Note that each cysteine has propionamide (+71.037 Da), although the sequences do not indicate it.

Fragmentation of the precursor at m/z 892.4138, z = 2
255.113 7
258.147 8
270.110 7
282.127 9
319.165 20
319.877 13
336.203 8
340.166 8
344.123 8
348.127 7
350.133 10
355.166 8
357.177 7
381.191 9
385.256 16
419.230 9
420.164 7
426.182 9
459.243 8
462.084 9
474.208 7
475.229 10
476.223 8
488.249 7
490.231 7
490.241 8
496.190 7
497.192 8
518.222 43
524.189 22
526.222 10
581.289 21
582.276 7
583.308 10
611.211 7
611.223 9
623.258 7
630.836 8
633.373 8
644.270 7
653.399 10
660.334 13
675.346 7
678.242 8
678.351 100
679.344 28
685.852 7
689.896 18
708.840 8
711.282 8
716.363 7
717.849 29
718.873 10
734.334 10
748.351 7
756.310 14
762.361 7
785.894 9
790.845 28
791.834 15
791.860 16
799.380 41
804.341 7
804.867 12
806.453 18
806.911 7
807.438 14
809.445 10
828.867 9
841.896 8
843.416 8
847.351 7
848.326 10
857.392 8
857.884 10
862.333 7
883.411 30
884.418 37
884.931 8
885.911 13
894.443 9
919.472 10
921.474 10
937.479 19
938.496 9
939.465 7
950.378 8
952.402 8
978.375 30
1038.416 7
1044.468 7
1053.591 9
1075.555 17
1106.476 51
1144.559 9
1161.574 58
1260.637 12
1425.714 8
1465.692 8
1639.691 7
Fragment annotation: {"319.165": "y_3 +DGK", "581.289": "y_5 +YV", "678.351": "y_6 +P", "806.453": "y_7 +K", "937.479": "y_8 +M", "1161.574": "y_10 +SH", "1260.637": "y_11 +V", "630.836": "y_11++", "717.849": "y_12++ +C", "799.380": "y_13++ +Y", "350.133": "b_3 +ADY", "524.189": "b_4 +C", "623.258": "b_5 +V", "847.351": "b_7 +SH", "978.375": "b_8 +M", "1106.476": "b_9 +K", "790.845": "b_13++", "660.334": "y_6-H2O", "919.472": "y_8-H2O", "1144.559": "y_10-NH3", "708.840": "y_12-H2O++", "496.190": "a_4", "883.411": "precursor-H2O++"}
Candidate peptides:
  ADYCVSHMKPYVDGK (0.99)
Mods: only the fixed ones
Monoisotopic mass: 1782.8069 Da
Precursor error: +3.4 ppm
Intensity explained: 42%
Bonds covered: 10 of 14
Protein: Spectrin alpha chain, non-erythrocytic 1 (SPTAN1, Q13813)
Position in protein: 2438-2452
Taxon: Homo sapiens
Neutral mass: 1782.813 Da

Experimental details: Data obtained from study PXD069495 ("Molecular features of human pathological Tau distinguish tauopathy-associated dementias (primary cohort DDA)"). The specimen is from Homo sapiens. Sample details: material: cerebral cortex; clinical group: Alzheimer disease; extract: sarkosyl-insoluble fraction. Proteolytic enzyme: trypsin. The instrument was timsTOF Pro.